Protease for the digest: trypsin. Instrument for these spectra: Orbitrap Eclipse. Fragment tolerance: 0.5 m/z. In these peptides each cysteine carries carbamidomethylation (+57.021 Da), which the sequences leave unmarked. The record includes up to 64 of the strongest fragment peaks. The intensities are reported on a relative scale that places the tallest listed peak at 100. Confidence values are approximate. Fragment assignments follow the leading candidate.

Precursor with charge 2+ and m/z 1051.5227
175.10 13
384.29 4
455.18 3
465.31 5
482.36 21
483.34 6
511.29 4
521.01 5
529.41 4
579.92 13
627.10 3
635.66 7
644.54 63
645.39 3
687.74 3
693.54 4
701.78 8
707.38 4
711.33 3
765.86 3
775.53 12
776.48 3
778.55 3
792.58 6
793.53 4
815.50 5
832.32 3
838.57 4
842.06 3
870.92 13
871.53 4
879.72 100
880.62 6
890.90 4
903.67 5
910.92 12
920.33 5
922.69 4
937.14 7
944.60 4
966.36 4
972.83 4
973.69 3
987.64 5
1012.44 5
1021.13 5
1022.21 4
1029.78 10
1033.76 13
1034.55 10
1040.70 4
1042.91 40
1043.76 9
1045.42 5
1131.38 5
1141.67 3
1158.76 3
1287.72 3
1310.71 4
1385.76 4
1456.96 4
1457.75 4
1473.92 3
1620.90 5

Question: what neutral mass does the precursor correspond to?
The calculation (m/z − 1.00728) × 2 returns 2101.031 Da.

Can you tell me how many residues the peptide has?
Peptide length = 21 residues.

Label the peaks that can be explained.
y1 = 175.10; y4 = 482.36; y7 = 792.58; y10 = 1158.76; y10^2 = 579.92; y11 = 1287.72; y11^2 = 644.54; y12^2 = 701.78; y13 = 1473.92; y17^2 = 879.72; y18^2 = 937.14; b11 = 944.60; b12 = 1045.42; b14 = 1310.71; b17 = 1620.90; y4-17 = 465.31; y7-17 = 775.53; y8-17 = 903.67; y9-17 = 1040.70; y10-17 = 1141.67; y12-17 = 1385.76; b5-18 = 384.29; b6-18 = 455.18; y17-18^2 or y17-17^2 = 870.92; prec-18^2 = 1042.91; y4 13C = 483.34; y7-17 13C = 776.48; y7 13C = 793.53

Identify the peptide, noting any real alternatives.
GTADGAGVADETHQGPRPPLR
Chance of being right: 0.99

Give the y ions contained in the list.
y1, y4, y7, y10, y11, y12, y13, y17 and y18.